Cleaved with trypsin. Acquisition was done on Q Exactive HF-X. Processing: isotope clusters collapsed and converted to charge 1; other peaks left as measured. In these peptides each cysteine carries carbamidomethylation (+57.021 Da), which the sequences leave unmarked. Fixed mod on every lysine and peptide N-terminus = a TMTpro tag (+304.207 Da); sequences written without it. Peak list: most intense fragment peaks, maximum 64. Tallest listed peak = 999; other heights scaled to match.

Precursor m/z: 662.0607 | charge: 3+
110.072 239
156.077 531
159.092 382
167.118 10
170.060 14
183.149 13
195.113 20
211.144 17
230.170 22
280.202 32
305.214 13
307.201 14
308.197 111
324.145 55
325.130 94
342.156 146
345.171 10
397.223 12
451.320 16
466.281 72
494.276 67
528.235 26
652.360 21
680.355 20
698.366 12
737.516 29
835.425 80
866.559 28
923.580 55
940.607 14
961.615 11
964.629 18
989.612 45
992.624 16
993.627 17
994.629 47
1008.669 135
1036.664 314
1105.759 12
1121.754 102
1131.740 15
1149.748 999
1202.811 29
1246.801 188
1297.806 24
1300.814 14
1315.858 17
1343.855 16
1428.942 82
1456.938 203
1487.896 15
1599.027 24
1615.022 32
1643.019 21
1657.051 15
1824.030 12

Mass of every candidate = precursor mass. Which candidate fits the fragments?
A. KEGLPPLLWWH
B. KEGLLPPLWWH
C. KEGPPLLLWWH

B fits best. Matched fragment ions of the b and y series: 10 for A, 13 for B and 9 for C.

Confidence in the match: very high
Marked peaks:
* 156.077 = y1 +H
* 342.156 = y2 +W
* 528.235 = y3 +W
* 835.425 = y6 +PPL
* 737.516 = b1 +K
* 866.559 = b2 +E
* 923.580 = b3 +G
* 1036.664 = b4 +L
* 1149.748 = b5 +L
* 1246.801 = b6 +P
* 1343.855 = b7 +P
* 1456.938 = b8 +L
* 1643.019 = b9 +W
* 324.145 = y2-H2O
* 1131.740 = b5-H2O
* 1008.669 = a4
* 1121.754 = a5
* 1315.858 = a7
* 1428.942 = a8
* 1615.022 = a9
* 167.118 = int(PP-CO)
* 183.149 = int(LP-CO)
* 195.113 = int(PP)
* 211.144 = int(LP)
* 308.197 = int(LPP)
* 397.223 = int(PLW)
* 494.276 = int(PPLW)
* 680.355 = int(PPLWW)
* 110.072 = immonium H
* 159.092 = immonium W
* 305.214 = cleaved tag